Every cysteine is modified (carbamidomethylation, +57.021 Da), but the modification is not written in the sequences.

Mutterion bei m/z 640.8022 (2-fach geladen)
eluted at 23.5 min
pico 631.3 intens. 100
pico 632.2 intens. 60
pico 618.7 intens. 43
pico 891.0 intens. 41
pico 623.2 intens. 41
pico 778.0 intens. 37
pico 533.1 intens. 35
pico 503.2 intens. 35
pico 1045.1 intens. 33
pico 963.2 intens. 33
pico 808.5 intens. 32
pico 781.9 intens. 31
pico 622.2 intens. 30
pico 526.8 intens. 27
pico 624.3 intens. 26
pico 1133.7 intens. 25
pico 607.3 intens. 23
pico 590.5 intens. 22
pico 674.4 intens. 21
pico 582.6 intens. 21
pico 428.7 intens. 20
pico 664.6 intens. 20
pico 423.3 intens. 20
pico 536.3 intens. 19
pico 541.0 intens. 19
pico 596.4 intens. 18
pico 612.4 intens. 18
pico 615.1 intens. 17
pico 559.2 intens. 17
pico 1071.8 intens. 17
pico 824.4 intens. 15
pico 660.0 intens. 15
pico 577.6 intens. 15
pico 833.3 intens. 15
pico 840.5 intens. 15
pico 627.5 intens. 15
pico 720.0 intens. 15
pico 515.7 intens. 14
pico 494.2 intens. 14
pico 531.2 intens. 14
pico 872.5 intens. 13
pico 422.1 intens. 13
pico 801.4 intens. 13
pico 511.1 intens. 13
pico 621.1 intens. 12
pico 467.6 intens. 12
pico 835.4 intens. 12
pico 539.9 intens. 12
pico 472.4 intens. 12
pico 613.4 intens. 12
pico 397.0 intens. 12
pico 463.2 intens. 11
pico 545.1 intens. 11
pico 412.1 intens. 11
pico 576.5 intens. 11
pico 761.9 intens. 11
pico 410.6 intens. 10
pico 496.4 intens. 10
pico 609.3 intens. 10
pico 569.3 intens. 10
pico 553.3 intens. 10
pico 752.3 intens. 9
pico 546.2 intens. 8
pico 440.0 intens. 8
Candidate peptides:
  MADAFIEGNQGK (95%)
Modified residues: none | Elemental formula: C54H85N15O19S | Intensity explained: 11% | Bond coverage: 4 of 11 | Protein: Small ribosomal subunit protein uS2 (rpsB, A0A2T5IKB4) | Protein positions: 217-228 | Neutral mass: 1279.590 Da
Labelled peaks:
pico 631.3 intens. 100 [?]
pico 632.2 intens. 60 [?]
pico 618.7 intens. 43 [?]
pico 891.0 intens. 41 [?]
pico 623.2 intens. 41 [?]
pico 778.0 intens. 37 [b7]
pico 533.1 intens. 35 [?]
pico 503.2 intens. 35 [y5]
pico 1045.1 intens. 33 [?]
pico 963.2 intens. 33 [y9]
pico 808.5 intens. 32 [?]
pico 781.9 intens. 31 [?]
pico 622.2 intens. 30 [?]
pico 526.8 intens. 27 [?]
pico 624.3 intens. 26 [?]
pico 1133.7 intens. 25 [?]
pico 607.3 intens. 23 [?]
pico 590.5 intens. 22 [?]
pico 674.4 intens. 21 [?]
pico 582.6 intens. 21 [?]
pico 428.7 intens. 20 [?]
pico 664.6 intens. 20 [?]
pico 423.3 intens. 20 [?]
pico 536.3 intens. 19 [?]
pico 541.0 intens. 19 [?]
pico 596.4 intens. 18 [?]
pico 612.4 intens. 18 [?]
pico 615.1 intens. 17 [y6-NH3]
pico 559.2 intens. 17 [?]
pico 1071.8 intens. 17 [?]
pico 824.4 intens. 15 [?]
pico 660.0 intens. 15 [?]
pico 577.6 intens. 15 [?]
pico 833.3 intens. 15 [?]
pico 840.5 intens. 15 [?]
pico 627.5 intens. 15 [?]
pico 720.0 intens. 15 [?]
pico 515.7 intens. 14 [?]
pico 494.2 intens. 14 [?]
pico 531.2 intens. 14 [?]
pico 872.5 intens. 13 [?]
pico 422.1 intens. 13 [?]
pico 801.4 intens. 13 [?]
pico 511.1 intens. 13 [?]
pico 621.1 intens. 12 [?]
pico 467.6 intens. 12 [?]
pico 835.4 intens. 12 [b8]
pico 539.9 intens. 12 [y10^2+]
pico 472.4 intens. 12 [?]
pico 613.4 intens. 12 [?]
pico 397.0 intens. 12 [?]
pico 463.2 intens. 11 [?]
pico 545.1 intens. 11 [?]
pico 412.1 intens. 11 [?]
pico 576.5 intens. 11 [?]
pico 761.9 intens. 11 [?]
pico 410.6 intens. 10 [?]
pico 496.4 intens. 10 [?]
pico 609.3 intens. 10 [?]
pico 569.3 intens. 10 [?]
pico 553.3 intens. 10 [?]
pico 752.3 intens. 9 [?]
pico 546.2 intens. 8 [?]
pico 440.0 intens. 8 [?]

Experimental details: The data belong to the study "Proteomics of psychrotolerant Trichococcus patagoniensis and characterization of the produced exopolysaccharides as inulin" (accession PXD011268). The sample was prepared from Trichococcus patagoniensis. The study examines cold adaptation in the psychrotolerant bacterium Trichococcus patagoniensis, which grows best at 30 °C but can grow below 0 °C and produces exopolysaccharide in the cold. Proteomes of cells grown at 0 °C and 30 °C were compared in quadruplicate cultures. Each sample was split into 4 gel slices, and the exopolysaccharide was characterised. The sample: strain: DSM 18806T; material: cells; treatment: growth at 30 °C; extract: French press lysate, in-gel tryptic digest; fraction: gel slice c. The digesting enzyme was trypsin. The mass spectrometer used was LTQ Orbitrap, with CID as the fragmentation method. The fragment scans are low resolution (about ±0.5 m/z).